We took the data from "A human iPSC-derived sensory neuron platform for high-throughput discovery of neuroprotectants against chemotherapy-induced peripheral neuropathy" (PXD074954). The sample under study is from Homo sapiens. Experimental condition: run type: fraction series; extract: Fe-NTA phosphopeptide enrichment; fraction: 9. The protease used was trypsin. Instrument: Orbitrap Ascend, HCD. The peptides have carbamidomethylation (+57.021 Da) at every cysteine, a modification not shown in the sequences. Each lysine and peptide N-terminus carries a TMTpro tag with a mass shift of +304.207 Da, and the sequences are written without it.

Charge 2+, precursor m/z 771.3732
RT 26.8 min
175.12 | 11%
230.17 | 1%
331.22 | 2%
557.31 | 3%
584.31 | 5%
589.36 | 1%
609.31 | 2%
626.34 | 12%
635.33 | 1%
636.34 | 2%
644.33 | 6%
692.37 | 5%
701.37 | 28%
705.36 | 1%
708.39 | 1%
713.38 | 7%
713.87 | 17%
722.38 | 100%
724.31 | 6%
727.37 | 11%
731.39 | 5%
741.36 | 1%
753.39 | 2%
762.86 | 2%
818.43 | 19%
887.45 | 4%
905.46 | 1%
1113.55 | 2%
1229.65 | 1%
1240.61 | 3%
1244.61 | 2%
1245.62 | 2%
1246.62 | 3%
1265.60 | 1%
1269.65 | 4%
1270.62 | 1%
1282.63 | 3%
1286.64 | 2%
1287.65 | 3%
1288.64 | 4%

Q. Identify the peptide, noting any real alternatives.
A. GLNNDS[Phospho]PERR
Est. probability: 0.99
Other possibilities: none

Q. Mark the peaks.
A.
- y1, 175.12
- y2, 331.22
- y4, 557.31
- y5, 724.31
- b3, 589.36
- b5, 818.43
- y5-H3PO4, 626.34
- y6-H3PO4, 741.36
- b6-H3PO4, 887.45
- b8-H3PO4, 1113.55
- b9-H3PO4, 1269.65
- b9-H3PO4 2+, 635.33
- precursor-H3PO4 2+, 722.38
- precursor-NH3 2+, 762.86